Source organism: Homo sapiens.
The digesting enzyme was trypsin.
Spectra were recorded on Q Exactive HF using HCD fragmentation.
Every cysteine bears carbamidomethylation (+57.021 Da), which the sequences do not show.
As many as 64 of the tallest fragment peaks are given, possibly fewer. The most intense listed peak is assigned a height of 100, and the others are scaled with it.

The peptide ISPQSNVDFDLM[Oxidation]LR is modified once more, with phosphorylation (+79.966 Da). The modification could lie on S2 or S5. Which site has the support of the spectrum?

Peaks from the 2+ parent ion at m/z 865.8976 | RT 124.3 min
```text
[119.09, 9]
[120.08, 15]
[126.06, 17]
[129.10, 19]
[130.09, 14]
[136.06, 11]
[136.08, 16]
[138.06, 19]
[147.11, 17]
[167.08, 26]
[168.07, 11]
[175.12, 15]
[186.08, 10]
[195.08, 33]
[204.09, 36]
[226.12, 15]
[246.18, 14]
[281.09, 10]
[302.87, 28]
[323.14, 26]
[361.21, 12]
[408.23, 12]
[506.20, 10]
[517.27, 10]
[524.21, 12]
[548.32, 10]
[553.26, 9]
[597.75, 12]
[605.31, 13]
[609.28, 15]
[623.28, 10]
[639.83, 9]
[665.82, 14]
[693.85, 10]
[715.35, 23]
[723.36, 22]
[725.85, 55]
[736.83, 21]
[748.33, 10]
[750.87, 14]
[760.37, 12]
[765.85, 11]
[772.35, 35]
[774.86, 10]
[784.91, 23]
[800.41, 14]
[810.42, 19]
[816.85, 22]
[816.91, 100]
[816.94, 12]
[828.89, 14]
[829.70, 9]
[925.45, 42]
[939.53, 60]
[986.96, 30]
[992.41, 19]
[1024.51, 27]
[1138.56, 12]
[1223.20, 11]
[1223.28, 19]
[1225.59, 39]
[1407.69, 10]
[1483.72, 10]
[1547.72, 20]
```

For b(2) at 281.09, y(12)++ at 725.85 and y(10) at 1225.59, S2 gives a match and placement on S5 gives none. Site: S2. Peptide: IS[Phospho]PQSNVDFDLM[Oxidation]LR.

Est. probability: 99%
Peak annotations:
p-H3PO4++: 816.91
y(12)++: 725.85
y(7): 925.45
y(10): 1225.59
y(8): 1024.51
y(6): 810.42
immonium F: 120.08
y(1): 175.12
b(4)-H3PO4: 408.23
y(13)-H3PO4++: 760.37
y(9): 1138.56
b(2): 281.09
b(4): 506.20
y(4): 548.32
y(12)-CH4SO++: 693.85